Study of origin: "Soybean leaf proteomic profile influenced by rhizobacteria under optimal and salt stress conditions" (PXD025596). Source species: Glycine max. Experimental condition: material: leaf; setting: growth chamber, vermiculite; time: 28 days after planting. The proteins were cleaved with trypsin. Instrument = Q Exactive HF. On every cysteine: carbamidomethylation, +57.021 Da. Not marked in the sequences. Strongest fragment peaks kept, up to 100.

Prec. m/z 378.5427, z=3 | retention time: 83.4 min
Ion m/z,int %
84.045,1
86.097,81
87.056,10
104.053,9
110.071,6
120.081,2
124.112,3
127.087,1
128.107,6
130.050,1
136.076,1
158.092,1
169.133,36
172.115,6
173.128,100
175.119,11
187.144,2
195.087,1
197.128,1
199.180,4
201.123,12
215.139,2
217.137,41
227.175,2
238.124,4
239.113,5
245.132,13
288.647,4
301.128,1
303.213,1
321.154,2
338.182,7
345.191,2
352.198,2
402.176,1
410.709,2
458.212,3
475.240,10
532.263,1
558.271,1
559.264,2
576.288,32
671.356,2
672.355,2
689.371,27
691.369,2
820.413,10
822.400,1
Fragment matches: 175.119 = y1, 338.182 = y2, 475.240 = y3, 238.124 = y3^2, 576.288 = y4, 288.647 = y4^2, 689.371 = y5, 345.191 = y5^2, 820.413 = y6, 410.709 = y6^2, 201.123 = b2, 158.092 = y1-NH3, 321.154 = y2-NH3, 458.212 = y3-NH3, 559.264 = y4-NH3, 671.356 = y5-H2O, 173.128 = a2, 187.144 = int IT-CO, 197.128 = int IT-H2O, 199.180 = int LL-CO, 215.139 = int IT, 217.137 = int LM-CO, 227.175 = int LL, 239.113 = int TH, 245.132 = int LM, 301.128 = int HY, 352.198 = int ITH, 402.176 = int THY, 86.097 = immonium L/I, 104.053 = immonium M, 110.071 = immonium H, 136.076 = immonium Y
Proposed sequence: SLLMITHYR
Estimated probability: 99%
Alternative assignments: n/a
Calculated monoisotopic mass: 1132.6063 Da
Intensity explained: 84%
Backbone bonds with an ion: 7 of 8
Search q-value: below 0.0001
Observed mass: 1132.606 Da